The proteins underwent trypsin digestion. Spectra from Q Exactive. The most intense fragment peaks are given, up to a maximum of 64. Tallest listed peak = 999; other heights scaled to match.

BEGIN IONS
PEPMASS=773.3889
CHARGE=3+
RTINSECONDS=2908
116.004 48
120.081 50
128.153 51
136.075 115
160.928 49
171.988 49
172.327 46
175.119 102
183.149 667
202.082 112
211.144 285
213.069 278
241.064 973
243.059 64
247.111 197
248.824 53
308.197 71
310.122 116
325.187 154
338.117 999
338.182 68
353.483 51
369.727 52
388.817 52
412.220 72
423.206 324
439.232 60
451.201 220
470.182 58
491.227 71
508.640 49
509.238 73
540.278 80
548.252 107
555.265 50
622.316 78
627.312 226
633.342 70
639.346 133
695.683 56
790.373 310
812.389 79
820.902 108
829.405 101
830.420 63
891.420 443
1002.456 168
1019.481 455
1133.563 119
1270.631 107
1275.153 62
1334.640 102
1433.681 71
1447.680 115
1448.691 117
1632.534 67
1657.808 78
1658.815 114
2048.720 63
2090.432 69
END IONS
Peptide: C(+39.99)PPLPLPLNSNLQTYSTTYR - moderate
Observed mass: 2317.145 Da
Peak identities: b(3)+ (338.117), b(2)+ (241.064), internal-PL-CO (183.149), y(8)+ (1019.481), y(7)+ (891.420), a(4)+ (423.206), y(6)+ (790.373), internal-PL (211.144), a(2)+ (213.069), y(5)+ (627.312), b(4)+ (451.201), y(8)-NH3+ (1002.456), internal-PLN (325.187), internal-PLNSNL (639.346), y(12)+ isotope (1448.691), a(3)+ (310.122), imm. Y (136.075), y(12)+ (1447.680), y(14)+ isotope (1658.815), internal-NS (202.082), y(14)-NH3++ (820.902), b(5)+ (548.252), y(1)+ (175.119), y(14)++ (829.405), y(4)+ (540.278), y(14)+ (1657.808), internal-PLNS (412.220), internal-PPL (308.197), y(2)+ (338.182), y(3)+ (439.232)